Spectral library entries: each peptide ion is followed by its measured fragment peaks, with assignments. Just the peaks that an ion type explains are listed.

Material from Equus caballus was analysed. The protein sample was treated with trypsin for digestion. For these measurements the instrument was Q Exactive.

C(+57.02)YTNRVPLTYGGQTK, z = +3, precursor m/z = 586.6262
101.071	15	Q immonium
129.102	53	y1-H2O+
130.086	31	y1-NH3+
133.043	36	a1+
136.076	100	Y immonium
147.113	43	y1+
183.149	15	internal PL-CO
211.144	9	internal PL
230.150	16	y2-H2O+
237.123	19	y5-NH3++
248.160	46	y2+
296.106	76	a2+
348.150	28	b5++
372.199	20	internal TNR
433.240	10	y4+
490.262	35	y5+
653.325	25	y6+
678.265	10	b5-NH3+
695.292	24	b5+
717.888	14	y13++
754.373	24	y7+
766.365	11	a6+
794.360	14	b6+
964.508	11	y9+
Probability correct: 0.99

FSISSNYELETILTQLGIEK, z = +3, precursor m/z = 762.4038
101.071	7	Q immonium
102.055	20	E immonium
120.081	100	F immonium
129.102	38	y1-H2O+
130.086	11	y1-NH3+
136.076	33	Y immonium
147.113	24	y1+
173.128	8	internal SI-CO
187.144	14	internal TI-CO
201.123	10	internal SI
207.113	13	a2+
215.139	16	internal TI
230.114	13	internal TQ
235.108	14	b2+
258.144	13	y2-H2O+
276.155	13	y2+
330.181	17	b3-H2O+
348.191	10	b3+
446.260	20	y4+
559.346	15	y5+
687.403	6	y6+
788.450	22	y7+
901.536	24	y8+
1014.616	6	y9+
Probability correct: 0.99